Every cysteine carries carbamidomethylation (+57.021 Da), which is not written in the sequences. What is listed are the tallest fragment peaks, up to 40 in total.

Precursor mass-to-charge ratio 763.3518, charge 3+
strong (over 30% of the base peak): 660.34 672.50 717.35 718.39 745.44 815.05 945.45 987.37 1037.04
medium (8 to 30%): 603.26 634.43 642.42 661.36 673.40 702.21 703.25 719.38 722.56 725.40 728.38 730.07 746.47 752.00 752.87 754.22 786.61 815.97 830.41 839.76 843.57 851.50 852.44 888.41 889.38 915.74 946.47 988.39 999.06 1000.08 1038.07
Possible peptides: {"[Delta:H(2)C(2)]-EGCSLEDAVENIDIGGPTMVR": "very low, 30%"}
Peak assignments: y5 = 603.26, y6 = 660.34, y7 = 717.35, y8 = 830.41, y9 = 945.45, b6 = 702.21, b8 = 888.41, b9 = 987.37, b12^2 = 672.50, b13^2 = 730.07, b14^2 = 786.61, b15^2 = 815.05, b16^2 = 843.57, b19-H2O^2 = 999.06, y6+i = 661.36, y7+i = 718.39, b8+i = 889.38, y9+i = 946.47, b9+i = 988.39

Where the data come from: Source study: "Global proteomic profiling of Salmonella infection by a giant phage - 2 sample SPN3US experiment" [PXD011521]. Digest: trypsin. Analysis was carried out on LTQ Orbitrap Velos. Fragment tolerance: 0.5 m/z.